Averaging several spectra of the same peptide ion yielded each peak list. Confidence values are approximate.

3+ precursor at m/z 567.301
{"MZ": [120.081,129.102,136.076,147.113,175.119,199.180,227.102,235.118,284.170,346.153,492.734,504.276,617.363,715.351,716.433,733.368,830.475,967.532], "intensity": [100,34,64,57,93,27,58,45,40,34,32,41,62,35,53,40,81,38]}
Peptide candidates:
1) HPELANAHNVIVTER (99%)
Mods: none; Molecular formula: C73H118N24O23; Calculated monoisotopic mass: 1698.8802 Da; Cleavages seen: 7 of 14; Taxon: Homo sapiens
Assigned peaks: 175.119 = y1; 504.276 = y4; 617.363 = y5; 716.433 = y6; 830.475 = y7; 967.532 = y8; 235.118 = b2; 733.368 = b7; 492.734 = b9(2+); 346.153 = b3-H2O; 715.351 = b7-H2O; 227.102 = PE internal

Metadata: The sample is from Homo sapiens. The fragmentation method was HCD.